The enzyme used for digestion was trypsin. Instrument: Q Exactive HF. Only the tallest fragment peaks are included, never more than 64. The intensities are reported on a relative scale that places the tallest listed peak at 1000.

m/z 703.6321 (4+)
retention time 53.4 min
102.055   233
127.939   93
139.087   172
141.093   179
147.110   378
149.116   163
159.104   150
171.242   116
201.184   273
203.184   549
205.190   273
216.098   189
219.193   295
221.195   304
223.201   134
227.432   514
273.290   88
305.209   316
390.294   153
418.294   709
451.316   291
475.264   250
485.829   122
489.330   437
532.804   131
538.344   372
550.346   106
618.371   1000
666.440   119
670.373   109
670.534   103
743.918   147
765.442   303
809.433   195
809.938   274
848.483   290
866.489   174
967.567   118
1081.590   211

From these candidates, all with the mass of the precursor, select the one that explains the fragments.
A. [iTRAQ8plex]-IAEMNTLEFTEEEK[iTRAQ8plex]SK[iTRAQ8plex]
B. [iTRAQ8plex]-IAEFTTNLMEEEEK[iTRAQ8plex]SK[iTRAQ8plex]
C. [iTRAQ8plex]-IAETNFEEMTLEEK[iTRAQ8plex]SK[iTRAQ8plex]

Option B: [iTRAQ8plex]-IAEFTTNLMEEEEK[iTRAQ8plex]SK[iTRAQ8plex]. Matched b and y ions per candidate: 7 for A, 12 for B and 7 for C.

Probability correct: 99%
Peak annotations: 618.371 b3, 418.294 b1, 489.330 b2, 538.344 y2, 305.209 tag ion, 765.442 b4, 451.316 y1, 848.483 b5-H2O, 809.938 y8(2+) 13C, 102.055 imm. E, 1081.590 b7, 809.433 y8(2+), 216.098 TN internal, 866.489 b5, 390.294 a1, 743.918 y7(2+), 485.829 y3(2+), 550.346 y4(2+)